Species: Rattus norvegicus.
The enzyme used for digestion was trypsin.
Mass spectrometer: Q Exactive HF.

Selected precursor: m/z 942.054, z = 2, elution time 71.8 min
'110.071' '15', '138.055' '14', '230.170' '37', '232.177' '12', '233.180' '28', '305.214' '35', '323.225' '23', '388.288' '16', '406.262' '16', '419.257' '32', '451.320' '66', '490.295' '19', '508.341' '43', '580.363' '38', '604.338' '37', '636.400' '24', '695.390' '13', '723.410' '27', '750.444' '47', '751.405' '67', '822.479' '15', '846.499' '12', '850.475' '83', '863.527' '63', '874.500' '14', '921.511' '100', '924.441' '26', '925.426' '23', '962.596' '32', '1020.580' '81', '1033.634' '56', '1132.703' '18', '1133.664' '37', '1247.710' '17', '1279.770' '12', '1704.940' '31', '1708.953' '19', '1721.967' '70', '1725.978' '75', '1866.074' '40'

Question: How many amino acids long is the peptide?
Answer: Peptide length = 12 residues.

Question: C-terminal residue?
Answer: K, lysine.

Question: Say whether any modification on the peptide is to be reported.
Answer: Yes, it is modified: a TMTpro tag on the N-terminus and a TMTpro tag on K12.

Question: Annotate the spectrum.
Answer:
305.214,whole tag
419.257,b1
451.320,y1
490.295,b2
508.341,y2
604.338,b3
636.400,y3
723.410,a4
750.444,y4
751.405,b4
822.479,a5
846.499,y5-NH3
850.475,b5
863.527,y5
921.511,b6
962.596,y6
1020.580,b7
1033.634,y7
1132.703,y8
1133.664,b8
1247.710,b9
1279.770,y9

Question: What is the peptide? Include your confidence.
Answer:
1. [+304.2071]-NANFVAVLNQGK[+304.2071] - 99%

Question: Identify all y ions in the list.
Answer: y1, y2, y3, y4, y5, y6, y7, y8 and y9.

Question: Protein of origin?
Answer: ATP-binding cassette sub-family B member 10, mitochondrial (Abcb10, Q5FVL8), residues 662 to 673.

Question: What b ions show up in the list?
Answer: b1, b2, b3, b4, b5, b6, b7, b8 and b9.